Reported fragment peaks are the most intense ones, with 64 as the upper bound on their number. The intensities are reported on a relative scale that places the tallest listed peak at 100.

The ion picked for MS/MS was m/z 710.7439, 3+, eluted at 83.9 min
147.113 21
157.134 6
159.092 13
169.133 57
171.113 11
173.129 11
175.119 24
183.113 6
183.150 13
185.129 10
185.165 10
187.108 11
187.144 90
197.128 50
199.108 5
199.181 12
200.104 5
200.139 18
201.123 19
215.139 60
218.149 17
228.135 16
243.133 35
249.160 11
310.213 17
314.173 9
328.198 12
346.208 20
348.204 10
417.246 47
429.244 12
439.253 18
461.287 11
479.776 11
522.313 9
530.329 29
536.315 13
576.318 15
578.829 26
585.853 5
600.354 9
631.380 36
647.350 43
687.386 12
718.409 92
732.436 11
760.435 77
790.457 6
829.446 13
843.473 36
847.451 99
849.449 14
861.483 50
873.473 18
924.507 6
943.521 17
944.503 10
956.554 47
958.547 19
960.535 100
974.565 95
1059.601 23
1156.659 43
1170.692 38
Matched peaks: 147.113 [y1]; 218.149 [y2]; 346.208 [y3]; 417.246 [y4]; 530.329 [y5]; 631.380 [y6]; 718.409 [y7]; 847.451 [y8]; 960.535 [y9]; 1059.601 [y10]; 1156.659 [y11]; 578.829 [y11++]; 958.547 [y18++]; 215.139 [b2]; 861.483 [b8]; 974.565 [b9]; 536.315 [b10++]; 1170.692 [b11]; 585.853 [b11++]; 200.139 [y2-H2O]; 201.123 [y2-NH3]; 328.198 [y3-H2O]; 829.446 [y8-H2O]; 197.128 [b2-H2O]; 843.473 [b8-H2O]; 956.554 [b9-H2O]; 187.144 [a2]; 157.134 [AL-CO internal]; 185.129 [AL internal]; 200.104 [AQ internal]; 243.133 [LE internal]; 310.213 [LPV internal]; 348.204 [PLH internal]; 439.253 [PVLE internal]; 461.287 [IPLH internal]; 576.318 [PLHLD internal]; 647.350 [PLHLDA internal]
Proposed sequence: TIPLHLDALPVLESTLAQAK [near certain, 99%]
Molecular formula: C97H164N24O29
Share of listed intensity explained: 75%
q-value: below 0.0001
Residues whose order the peaks leave open: T1-I2, P3-A8

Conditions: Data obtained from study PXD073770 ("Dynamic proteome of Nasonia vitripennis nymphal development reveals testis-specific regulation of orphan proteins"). The sample was prepared from Nasonia vitripennis. The protease used was trypsin. Spectra were acquired on Q Exactive HF.